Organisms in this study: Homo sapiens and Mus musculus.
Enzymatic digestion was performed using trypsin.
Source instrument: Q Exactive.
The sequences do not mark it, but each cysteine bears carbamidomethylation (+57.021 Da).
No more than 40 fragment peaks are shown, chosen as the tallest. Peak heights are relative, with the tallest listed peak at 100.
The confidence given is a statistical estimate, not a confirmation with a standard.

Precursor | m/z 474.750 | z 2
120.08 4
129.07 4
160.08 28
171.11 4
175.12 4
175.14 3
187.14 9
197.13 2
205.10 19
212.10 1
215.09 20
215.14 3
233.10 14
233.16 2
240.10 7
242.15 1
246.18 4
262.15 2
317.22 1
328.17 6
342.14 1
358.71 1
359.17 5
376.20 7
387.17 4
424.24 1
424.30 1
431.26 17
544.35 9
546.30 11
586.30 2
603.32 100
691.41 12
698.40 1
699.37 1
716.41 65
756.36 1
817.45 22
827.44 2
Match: MTIGAVNSR
Conf.: firm
Mods: none | Calculated monoisotopic mass: 947.4859 Da | Explained intensity: 74% | Protein: Avidin (AVD, P02701) | Residues: 42-50 | Observed mass: 947.485 Da | Peptide ends: one end was not made by the enzyme | Residues the ladder does not order: A5-V6
Fragment ions:
129.07	GA internal
171.11	IG internal
175.12	y1
187.14	TI-CO internal
197.13	TI-H2O internal
205.10	a2
215.09	b2-H2O
215.14	TI internal
233.10	b2
242.15	IGA internal
262.15	y2
328.17	b3-H2O
358.71	y7++
359.17	y3-NH3
376.20	y3
546.30	y5
603.32	y6
699.37	y7-NH3
716.41	y7
817.45	y8